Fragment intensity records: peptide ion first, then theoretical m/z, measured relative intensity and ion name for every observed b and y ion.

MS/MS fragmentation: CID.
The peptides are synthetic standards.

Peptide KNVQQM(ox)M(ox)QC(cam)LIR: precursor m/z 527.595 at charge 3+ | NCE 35
BEGIN PEAKS
175.119 ... 0.348 "y1";
243.145 ... 0.109 "b2";
281.163 ... 0.065 "y4(2+)";
288.203 ... 0.413 "y2";
299.669 ... 0.065 "b5(2+)";
342.214 ... 0.435 "b3";
345.192 ... 0.065 "y5(2+)";
373.187 ... 0.370 "b6(2+)";
401.287 ... 0.478 "y3";
418.710 ... 0.304 "y6(2+)";
446.704 ... 0.413 "b7(2+)";
470.272 ... 0.609 "b4";
492.227 ... 1.000 "y7(2+)";
510.734 ... 0.522 "b8(2+)";
556.256 ... 0.826 "y8(2+)";
561.318 ... 0.957 "y4";
590.749 ... 0.304 "b9(2+)";
598.331 ... 0.478 "b5";
620.286 ... 0.891 "y9(2+)";
647.291 ... 0.370 "b10(2+)";
669.820 ... 0.304 "y10(2+)";
689.376 ... 0.717 "y5";
703.833 ... 0.630 "b11(2+)";
726.841 ... 0.130 "y11(2+)";
745.366 ... 0.196 "b6";
836.412 ... 0.413 "y6";
892.402 ... 0.065 "b7";
983.447 ... 0.043 "y7";
1020.460 ... 0.043 "b8"
END PEAKS

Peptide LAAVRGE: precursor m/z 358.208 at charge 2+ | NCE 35
BEGIN PEAKS
185.128 ... 0.400 "b2";
256.166 ... 0.070 "b3";
266.148 ... 0.030 "y5(2+)";
460.251 ... 0.120 "y4";
511.335 ... 0.010 "b5";
531.289 ... 1.000 "y5";
602.326 ... 0.120 "y6"
END PEAKS

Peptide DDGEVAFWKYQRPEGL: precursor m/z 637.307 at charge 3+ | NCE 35
BEGIN PEAKS
189.123 ... 0.020 "y2";
231.061 ... 0.060 "b2";
286.164 ... 0.030 "y5(2+)";
288.083 ... 0.030 "b3";
415.219 ... 0.030 "y4";
417.125 ... 0.120 "b4";
431.725 ... 0.020 "y7(2+)";
495.772 ... 0.120 "y8(2+)";
516.194 ... 0.140 "b5";
524.740 ... 0.070 "b9(2+)";
571.320 ... 0.280 "y5";
587.231 ... 0.120 "b6";
588.812 ... 0.180 "y9(2+)";
606.272 ... 0.060 "b10(2+)";
662.346 ... 0.330 "y10(2+)";
670.301 ... 0.020 "b11(2+)";
697.864 ... 1.000 "y11(2+)";
699.378 ... 0.270 "y6";
734.299 ... 0.050 "b7";
747.399 ... 0.780 "y12(2+)";
748.352 ... 0.320 "b12(2+)";
796.878 ... 0.010 "b13(2+)";
811.920 ... 0.060 "y13(2+)";
840.431 ... 0.760 "y14(2+)";
861.400 ... 0.050 "b14(2+)";
862.442 ... 0.080 "y7";
889.910 ... 0.050 "b15(2+)";
897.944 ... 0.010 "y15(2+)";
920.378 ... 0.030 "b8";
990.537 ... 0.060 "y8";
1048.473 ... 0.030 "b9"
END PEAKS

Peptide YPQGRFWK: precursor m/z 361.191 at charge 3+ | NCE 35
BEGIN PEAKS
147.113 ... 0.090 "y1";
261.123 ... 0.030 "b2";
347.195 ... 0.040 "y5(2+)";
411.224 ... 0.150 "y6(2+)";
459.751 ... 1.000 "y7(2+)"
END PEAKS

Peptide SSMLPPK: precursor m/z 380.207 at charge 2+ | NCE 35
BEGIN PEAKS
147.113 ... 0.120 "y1";
175.071 ... 0.230 "b2";
244.166 ... 0.050 "y2";
293.175 ... 0.130 "y5(2+)";
306.112 ... 0.180 "b3";
336.691 ... 0.020 "y6(2+)";
341.218 ... 1.000 "y3";
419.196 ... 0.460 "b4";
454.302 ... 0.330 "y4";
516.249 ... 0.040 "b5";
585.343 ... 0.710 "y5";
613.301 ... 0.040 "b6";
672.375 ... 0.030 "y6"
END PEAKS

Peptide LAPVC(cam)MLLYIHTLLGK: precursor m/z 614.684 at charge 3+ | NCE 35
BEGIN PEAKS
185.128 ... 0.012 "b2";
541.280 ... 0.012 "b5";
731.401 ... 0.049 "y12(2+)";
781.493 ... 0.025 "y7";
829.462 ... 1.000 "y14(2+)";
864.981 ... 0.025 "y15(2+)"
END PEAKS

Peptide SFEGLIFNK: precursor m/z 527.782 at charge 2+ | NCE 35
BEGIN PEAKS
235.108 ... 0.380 "b2";
261.156 ... 0.080 "y2";
346.211 ... 0.020 "y6(2+)";
364.150 ... 0.170 "b3";
408.224 ... 0.410 "y3";
410.732 ... 0.060 "y7(2+)";
421.172 ... 0.040 "b4";
484.266 ... 0.040 "y8(2+)";
521.308 ... 0.360 "y4";
534.256 ... 0.080 "b5";
634.392 ... 0.070 "y5";
647.340 ... 0.270 "b6";
691.414 ... 0.520 "y6";
794.408 ... 0.090 "b7";
820.456 ... 1.000 "y7";
908.451 ... 0.060 "b8"
END PEAKS

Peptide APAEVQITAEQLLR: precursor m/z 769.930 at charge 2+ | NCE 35
BEGIN PEAKS
240.134 ... 0.020 "b3";
288.203 ... 0.050 "y2";
369.177 ... 0.160 "b4";
401.287 ... 0.050 "y3";
468.245 ... 0.180 "b5";
529.346 ... 0.160 "y4";
596.304 ... 0.210 "b6";
658.388 ... 0.230 "y5";
709.388 ... 0.350 "b7";
729.425 ... 0.320 "y6";
734.412 ... 0.130 "y13(2+)";
810.436 ... 0.070 "b8";
830.473 ... 1.000 "y7";
881.473 ... 0.070 "b9";
943.557 ... 0.540 "y8";
1010.515 ... 0.060 "b10";
1071.616 ... 0.750 "y9";
1138.574 ... 0.040 "b11";
1170.684 ... 0.310 "y10";
1251.658 ... 0.050 "b12";
1299.727 ... 0.080 "y11";
1364.742 ... 0.050 "b13";
1370.764 ... 0.070 "y12"
END PEAKS

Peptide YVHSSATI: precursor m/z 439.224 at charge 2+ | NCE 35
BEGIN PEAKS
132.102 ... 0.170 "y1";
233.150 ... 0.200 "y2";
263.139 ... 0.110 "b2";
304.187 ... 0.010 "y3";
308.158 ... 0.010 "y6(2+)";
373.677 ... 0.230 "b7(2+)";
391.219 ... 0.020 "y4";
400.198 ... 0.060 "b3";
478.251 ... 0.020 "y5";
487.230 ... 0.010 "b4";
574.262 ... 0.020 "b5";
615.310 ... 0.190 "y6";
645.299 ... 0.280 "b6";
746.347 ... 1.000 "b7"
END PEAKS

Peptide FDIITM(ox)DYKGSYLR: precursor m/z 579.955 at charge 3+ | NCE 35
BEGIN PEAKS
263.103 ... 0.180 "b2";
362.211 ... 0.020 "y6(2+)";
376.187 ... 0.170 "b3";
443.743 ... 0.180 "y7(2+)";
489.271 ... 0.070 "b4";
501.256 ... 0.020 "y8(2+)";
590.318 ... 0.010 "b5";
595.320 ... 0.070 "y5";
625.298 ... 0.750 "y10(2+)";
681.840 ... 0.820 "y11(2+)";
738.382 ... 1.000 "y12(2+)";
795.895 ... 0.180 "y13(2+)";
852.381 ... 0.040 "b7";
886.478 ... 0.010 "y7";
1015.444 ... 0.010 "b8"
END PEAKS

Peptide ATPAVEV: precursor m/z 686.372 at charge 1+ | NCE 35
BEGIN PEAKS
341.182 ... 0.050 "b4";
346.197 ... 0.020 "y3";
440.250 ... 0.400 "b5";
514.287 ... 1.000 "y5";
569.293 ... 0.370 "b6"
END PEAKS

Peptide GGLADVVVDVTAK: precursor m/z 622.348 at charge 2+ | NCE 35
BEGIN PEAKS
218.150 ... 0.042 "y2";
228.134 ... 0.056 "b3";
299.171 ... 0.099 "b4";
319.198 ... 0.183 "y3";
414.198 ... 0.099 "b5";
418.266 ... 0.127 "y4";
508.785 ... 0.028 "y10(2+)";
513.267 ... 0.549 "b6";
533.293 ... 0.451 "y5";
565.327 ... 0.099 "y11(2+)";
593.838 ... 0.225 "y12(2+)";
612.335 ... 0.747 "b7";
632.361 ... 0.605 "y6";
711.404 ... 0.310 "b8";
731.430 ... 1.000 "y7";
826.430 ... 0.127 "b9";
830.498 ... 0.296 "y8";
925.499 ... 0.211 "b10";
945.525 ... 0.465 "y9";
1016.562 ... 0.169 "y10";
1026.547 ... 0.099 "b11";
1097.584 ... 0.028 "b12"
END PEAKS

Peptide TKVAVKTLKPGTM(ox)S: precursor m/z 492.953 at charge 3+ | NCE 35
BEGIN PEAKS
230.150 ... 0.240 "b2";
253.085 ... 0.042 "y2";
314.213 ... 0.062 "b6(2+)";
329.218 ... 0.104 "b3";
354.133 ... 0.021 "y3";
364.737 ... 0.094 "b7(2+)";
375.197 ... 0.031 "y7(2+)";
400.255 ... 0.167 "b4";
411.154 ... 0.021 "y4";
421.279 ... 0.094 "b8(2+)";
425.721 ... 0.271 "y8(2+)";
485.326 ... 0.073 "b9(2+)";
499.324 ... 0.198 "b5";
508.207 ... 0.271 "y5";
533.853 ... 0.010 "b10(2+)";
539.302 ... 0.094 "y10(2+)";
562.364 ... 0.031 "b11(2+)";
574.821 ... 0.323 "y11(2+)";
612.887 ... 0.094 "b12(2+)";
624.355 ... 1.000 "y12(2+)";
627.419 ... 0.427 "b6";
636.302 ... 0.229 "y6";
686.405 ... 0.396 "b13(2+)";
688.403 ... 0.052 "y13(2+)";
749.386 ... 0.177 "y7";
841.551 ... 0.021 "b8";
850.434 ... 0.167 "y8";
978.529 ... 0.010 "y9"
END PEAKS